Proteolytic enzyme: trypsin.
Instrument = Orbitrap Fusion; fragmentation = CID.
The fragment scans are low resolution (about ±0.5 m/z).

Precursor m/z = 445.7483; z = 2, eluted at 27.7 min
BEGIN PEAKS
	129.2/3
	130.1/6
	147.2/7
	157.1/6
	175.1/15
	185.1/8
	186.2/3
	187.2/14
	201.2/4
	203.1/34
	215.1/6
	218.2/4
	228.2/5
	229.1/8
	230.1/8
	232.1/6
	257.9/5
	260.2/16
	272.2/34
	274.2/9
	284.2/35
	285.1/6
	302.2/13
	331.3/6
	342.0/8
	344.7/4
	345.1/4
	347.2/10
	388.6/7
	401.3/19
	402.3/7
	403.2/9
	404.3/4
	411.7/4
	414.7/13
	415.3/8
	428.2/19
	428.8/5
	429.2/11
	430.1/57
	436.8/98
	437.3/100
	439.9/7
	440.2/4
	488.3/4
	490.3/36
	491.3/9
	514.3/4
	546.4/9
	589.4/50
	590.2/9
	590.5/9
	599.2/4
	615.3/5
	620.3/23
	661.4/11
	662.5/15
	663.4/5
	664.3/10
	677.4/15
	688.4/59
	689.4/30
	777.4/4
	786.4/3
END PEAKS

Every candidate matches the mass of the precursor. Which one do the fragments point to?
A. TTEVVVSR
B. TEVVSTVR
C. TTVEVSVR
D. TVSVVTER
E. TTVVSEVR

Select E (TTVVSEVR).

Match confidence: 99%
Interpreted peaks:
403.2: y3
490.3: y4
589.4: y5
688.4: y6
344.7: y6^2
203.1: b2
302.2: b3
401.3: b4
488.3: b5
157.1: y1-H2O
185.1: b2-H2O
284.2: b3-H2O
599.2: b6-H2O
175.1: y1 or a2
274.2: y2 or a3
436.8: precursor-H2O^2
402.3: b4+i
404.3: y3+i
491.3: y4+i
590.2: y5+i
689.4: y6+i